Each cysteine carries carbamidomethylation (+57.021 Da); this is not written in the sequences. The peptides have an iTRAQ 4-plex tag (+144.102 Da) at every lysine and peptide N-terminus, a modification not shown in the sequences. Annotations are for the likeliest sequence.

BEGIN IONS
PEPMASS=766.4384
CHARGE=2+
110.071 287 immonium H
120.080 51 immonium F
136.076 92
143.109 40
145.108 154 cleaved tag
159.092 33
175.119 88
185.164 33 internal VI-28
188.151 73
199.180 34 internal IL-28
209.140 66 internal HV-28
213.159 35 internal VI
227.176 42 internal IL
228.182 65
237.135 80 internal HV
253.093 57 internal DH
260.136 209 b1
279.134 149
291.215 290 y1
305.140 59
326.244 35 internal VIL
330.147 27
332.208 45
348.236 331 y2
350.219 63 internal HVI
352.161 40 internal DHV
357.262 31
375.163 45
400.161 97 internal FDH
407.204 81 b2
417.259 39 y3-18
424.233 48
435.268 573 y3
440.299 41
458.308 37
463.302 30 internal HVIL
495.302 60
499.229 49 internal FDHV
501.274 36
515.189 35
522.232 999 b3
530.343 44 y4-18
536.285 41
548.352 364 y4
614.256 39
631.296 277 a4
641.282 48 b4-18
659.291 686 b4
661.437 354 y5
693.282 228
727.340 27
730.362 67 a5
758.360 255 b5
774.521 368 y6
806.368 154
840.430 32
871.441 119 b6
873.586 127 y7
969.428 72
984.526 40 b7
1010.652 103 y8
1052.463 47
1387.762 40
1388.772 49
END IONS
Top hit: DFDHVILLSGK
Reliability: very high
Next best: -
Monoisotopic mass: 1530.8650 Da
Precursor error: -1.8 ppm
Matched intensity: 79%
Backbone bonds with an ion: 10 of 10
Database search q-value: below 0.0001
From protein: Disintegrin and metalloproteinase domain-containing protein 7 (Adam7, O35227)
Protein positions: 284-294

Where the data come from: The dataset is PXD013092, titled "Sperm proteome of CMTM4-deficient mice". Organism of origin: Mus musculus. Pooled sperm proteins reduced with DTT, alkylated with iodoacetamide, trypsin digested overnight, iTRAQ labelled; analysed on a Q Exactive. Conditions of this sample: material: sperm; itraq mix: Cmtm4 knockout and wild type. The digesting enzyme was trypsin. Instrument used: Q Exactive.